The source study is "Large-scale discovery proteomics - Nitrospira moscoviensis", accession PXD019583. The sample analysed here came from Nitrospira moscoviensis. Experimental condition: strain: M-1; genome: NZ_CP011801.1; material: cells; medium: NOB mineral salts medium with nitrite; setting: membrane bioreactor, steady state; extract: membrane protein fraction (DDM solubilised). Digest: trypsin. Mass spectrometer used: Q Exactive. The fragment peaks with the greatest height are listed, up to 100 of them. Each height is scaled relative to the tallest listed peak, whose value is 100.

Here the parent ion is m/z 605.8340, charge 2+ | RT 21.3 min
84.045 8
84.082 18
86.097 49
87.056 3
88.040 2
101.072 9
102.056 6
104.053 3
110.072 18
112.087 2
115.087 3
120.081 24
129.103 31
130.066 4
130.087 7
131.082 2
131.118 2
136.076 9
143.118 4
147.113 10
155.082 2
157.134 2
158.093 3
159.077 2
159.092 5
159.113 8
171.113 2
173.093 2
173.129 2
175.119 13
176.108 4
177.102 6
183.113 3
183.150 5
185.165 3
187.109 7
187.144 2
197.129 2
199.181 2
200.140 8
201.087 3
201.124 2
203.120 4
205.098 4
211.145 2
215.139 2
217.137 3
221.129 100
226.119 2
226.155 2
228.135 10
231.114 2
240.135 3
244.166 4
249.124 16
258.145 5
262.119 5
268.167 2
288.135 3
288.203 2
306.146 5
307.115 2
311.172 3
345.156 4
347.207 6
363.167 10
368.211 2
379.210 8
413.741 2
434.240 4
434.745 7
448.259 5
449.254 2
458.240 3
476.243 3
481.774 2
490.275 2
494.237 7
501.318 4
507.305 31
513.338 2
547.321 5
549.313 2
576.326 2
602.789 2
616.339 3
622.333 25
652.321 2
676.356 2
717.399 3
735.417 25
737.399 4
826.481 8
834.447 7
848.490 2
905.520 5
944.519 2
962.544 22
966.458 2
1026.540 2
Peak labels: 147.11 = y1, 507.31 = y4, 622.33 = y5, 735.42 = y6, 368.21 = y6++, 905.52 = y8, 962.54 = y9, 481.77 = y9++, 249.12 = b2, 306.15 = b3, 363.17 = b4, 129.10 = y1-H2O, 130.09 = y1-NH3, 490.28 = y4-NH3, 231.11 = b2-H2O, 288.14 = b3-H2O, 345.16 = b4-H2O, 458.24 = b5-H2O, 221.13 = a2, 143.12 = internal GI-CO, 171.11 = internal GI, 177.10 = internal FG-CO, 205.10 = internal FG, 228.14 = internal GGI, 262.12 = internal FGG, 84.08 = immonium K-NH3, 86.10 = immonium L/I, 112.09 = immonium R-NH3, 120.08 = immonium F
Assignment: TFGGIIN(+0.98)GFRK
Est. probability: 0.99
Monoisotopic mass: 1209.6506 Da | Error: +2.3 ppm | Cleavages seen: 7 of 10 | Order not shown by the fragments: T1-F2, G8-R10